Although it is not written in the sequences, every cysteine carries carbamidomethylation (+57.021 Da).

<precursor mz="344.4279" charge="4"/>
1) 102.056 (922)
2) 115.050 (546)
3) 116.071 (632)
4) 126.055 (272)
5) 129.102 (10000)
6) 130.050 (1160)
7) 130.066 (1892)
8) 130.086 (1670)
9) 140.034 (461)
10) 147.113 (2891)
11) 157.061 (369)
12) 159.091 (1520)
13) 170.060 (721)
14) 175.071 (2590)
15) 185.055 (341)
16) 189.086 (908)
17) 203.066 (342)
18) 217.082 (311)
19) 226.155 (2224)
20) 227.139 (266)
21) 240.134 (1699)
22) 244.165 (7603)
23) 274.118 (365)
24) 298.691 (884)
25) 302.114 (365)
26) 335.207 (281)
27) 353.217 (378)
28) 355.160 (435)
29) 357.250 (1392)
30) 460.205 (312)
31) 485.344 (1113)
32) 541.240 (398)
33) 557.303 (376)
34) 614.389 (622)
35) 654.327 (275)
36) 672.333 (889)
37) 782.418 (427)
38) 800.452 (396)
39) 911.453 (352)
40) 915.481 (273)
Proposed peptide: DSEKDWEKLPK
Assignment confidence: 0.99
Modified residues: none | Elemental formula: C61H95N15O21 | Calculated monoisotopic mass: 1373.6827 Da | Error: -0.1 ppm | Intensity explained: 76% | Backbone bonds with an ion: 7 of 10 | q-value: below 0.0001 | Neutral mass: 1373.682 Da
Interpreted peaks:
  102.056 E immonium
  129.102 y1-H2O
  130.086 y1-NH3
  147.113 y1
  159.091 W immonium
  175.071 a2
  185.055 b2-H2O
  189.086 internal SE-CO
  203.066 b2
  217.082 internal SE
  226.155 y2-H2O
  227.139 y2-NH3
  244.165 y2
  274.118 internal DW-CO
  298.691 y5-H2O^2
  302.114 internal DW
  357.250 y3
  460.205 b4
  485.344 y4
  614.389 y5
  915.481 y7

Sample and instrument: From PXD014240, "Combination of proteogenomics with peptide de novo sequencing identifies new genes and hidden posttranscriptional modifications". organism=Sordaria macrospora. Experimental condition: strain: R19027 (wild type); genotype: wild type; genome: PRJNA391581; material: mycelium; time: 7 days; medium: BMM liquid medium; method: trypsin digestion, pH 8. Enzymatic digestion was performed using trypsin.